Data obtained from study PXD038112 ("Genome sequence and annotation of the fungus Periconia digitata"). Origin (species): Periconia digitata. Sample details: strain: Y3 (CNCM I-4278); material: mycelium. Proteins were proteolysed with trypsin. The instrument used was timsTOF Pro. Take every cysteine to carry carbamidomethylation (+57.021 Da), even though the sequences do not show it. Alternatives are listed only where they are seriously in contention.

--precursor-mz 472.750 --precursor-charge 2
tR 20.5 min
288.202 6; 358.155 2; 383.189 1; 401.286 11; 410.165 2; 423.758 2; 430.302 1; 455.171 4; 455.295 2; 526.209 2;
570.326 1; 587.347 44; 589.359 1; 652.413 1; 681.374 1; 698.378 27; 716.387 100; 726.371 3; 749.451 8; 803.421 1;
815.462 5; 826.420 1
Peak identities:
716.387 y6
587.347 y5
698.378 y6-18
401.286 y3
288.202 y2
815.462 y7
455.171 b4-18
526.209 b5-18
358.155 b3
455.295 y4-17
570.326 y5-17
Call: EVEDAILR
Assignment confidence: very strong
Modifications: none | Chemical formula: C40H69N11O15 | Theoretical neutral mass: 943.4975 Da | Intensity explained: 90% | Bonds covered: 5 of 7 | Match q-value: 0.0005 | Species: Periconia digitata | Stretches of unproven order: D4-A5, L7-R8